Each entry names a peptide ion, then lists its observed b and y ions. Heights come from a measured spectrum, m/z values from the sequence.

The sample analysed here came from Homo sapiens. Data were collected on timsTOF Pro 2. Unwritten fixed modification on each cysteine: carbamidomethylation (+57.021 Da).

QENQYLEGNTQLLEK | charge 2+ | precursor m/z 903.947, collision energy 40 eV
258.108 37 b2
276.155 100 y2
372.151 64 b3
500.210 61 b4
502.324 37 y4
630.382 54 y5
776.357 71 b6
902.494 20 y8
1031.537 61 y9

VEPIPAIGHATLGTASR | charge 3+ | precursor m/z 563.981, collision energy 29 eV
229.118 10 b2
326.171 100 b3
333.188 63 y3
439.255 31 b4
485.757 32 y10++
491.257 37 y5
542.299 68 y11++
577.817 44 y12++
604.341 30 y6
607.345 49 b6
626.344 100 y13++
682.886 43 y14++
705.389 35 y7
731.412 80 y15++
776.426 41 y8
913.485 22 y9
970.506 28 y10
1251.680 36 y13

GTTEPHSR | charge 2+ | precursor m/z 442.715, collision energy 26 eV
262.151 19 y2
389.167 21 b4
399.210 30 y3
496.263 100 y4
623.278 8 b6
625.305 31 y5
710.310 8 b7
726.353 42 y6

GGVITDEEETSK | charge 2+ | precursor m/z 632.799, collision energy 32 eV
214.119 61 b3
327.203 37 b4
335.193 46 y3
428.250 63 b5
464.235 40 y4
593.278 21 y5
722.320 30 y6
837.347 92 y7
938.395 100 y8
1051.479 36 y9

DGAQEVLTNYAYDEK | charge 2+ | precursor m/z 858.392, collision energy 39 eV
372.151 55 b4
501.194 43 b5
554.246 39 y4
600.262 100 b6
625.283 11 y5
713.346 31 b7
902.389 14 y7
1003.437 28 y8
1116.521 47 y9
1215.589 49 y10
1344.632 29 y11

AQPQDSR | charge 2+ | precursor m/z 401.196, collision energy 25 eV
262.151 17 y2
377.178 16 y3
505.237 33 y4
602.289 100 y5
627.273 11 b6

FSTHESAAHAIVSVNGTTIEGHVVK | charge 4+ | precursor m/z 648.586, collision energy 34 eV
334.690 33 y6++
345.250 23 y3
391.232 42 y7++
441.756 37 y8++
473.214 14 b4
482.309 48 y4
484.715 73 b9++
520.233 52 b10++
539.330 38 y5
576.775 37 b11++
602.257 28 b5
626.309 54 b12++
668.373 100 y6
669.826 13 b13++
670.862 16 y13++
689.289 24 b6
719.360 21 b14++
720.396 49 y14++
760.326 15 b7
776.381 27 b15++
781.457 38 y7
804.892 15 b16++
831.363 13 b8
855.416 25 b17++
882.504 16 y8
983.552 19 y9
1039.459 12 b10
1040.573 5 y10

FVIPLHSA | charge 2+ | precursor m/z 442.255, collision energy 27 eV
247.144 30 b2
314.146 60 y3
360.228 26 b3
427.230 6 y4
524.283 100 y5
637.367 96 y6
736.435 10 y7

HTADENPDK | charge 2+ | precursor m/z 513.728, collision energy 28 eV
239.114 36 b2
262.140 80 y2
359.193 13 y3
425.178 58 b4
473.235 54 y4
554.221 58 b5
602.278 51 y5
668.263 75 b6
717.305 12 y6
788.342 100 y7
880.343 29 b8
889.390 40 y8

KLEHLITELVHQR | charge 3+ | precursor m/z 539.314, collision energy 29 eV
220.622 19 y3++
242.186 6 b2
254.648 16 b4++
270.156 10 y4++
303.178 14 y2
311.190 8 b5++
326.698 9 y5++
367.732 11 b6++
371.229 12 b3
391.219 9 y6++
418.255 16 b7++
440.236 84 y3
441.743 21 y7++
482.777 40 b8++
498.285 7 y8++
508.288 60 b4
539.305 21 y4
539.319 100 b9++
554.827 13 y9++
588.853 9 b10++
621.372 45 b5
623.357 29 y10++
652.389 47 y5
657.382 11 b11++
687.878 20 y11++
721.412 7 b12++
734.456 29 b6
744.420 13 y12++
781.432 36 y6
835.504 8 b7
882.479 62 y7
964.546 11 b8
995.563 20 y8
1077.630 7 b9
1108.647 10 y9
1176.699 6 b10

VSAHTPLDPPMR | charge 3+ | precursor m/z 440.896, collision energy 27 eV
258.145 100 b3
297.156 51 b6++
395.204 35 b4
403.212 13 y3
411.211 100 b8++
413.218 13 y7++
496.251 27 b5
500.265 13 y4
593.304 38 b6
611.306 29 y11++
706.388 29 b7
825.429 31 y7
926.476 14 y8

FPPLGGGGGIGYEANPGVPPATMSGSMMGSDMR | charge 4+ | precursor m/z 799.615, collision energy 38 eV
306.159 16 y2
348.644 66 y6++
455.265 40 b4
508.218 79 y4
512.287 39 b5
529.707 100 y10++
565.240 93 y5
569.308 54 b6
626.330 16 b7
683.351 15 b8
696.280 45 y6
740.373 64 b9
778.322 81 y15++
827.321 43 y7
853.457 67 b10
904.894 48 y18++
910.478 76 b11
914.353 34 y8
971.374 55 y9
1058.406 58 y10
1073.542 16 b12
1273.621 69 b14

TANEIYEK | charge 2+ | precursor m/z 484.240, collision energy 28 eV
276.155 30 y2
287.135 96 b3
416.178 49 b4
439.219 62 y3
552.303 66 y4
681.345 33 y5
795.388 100 y6
866.425 78 y7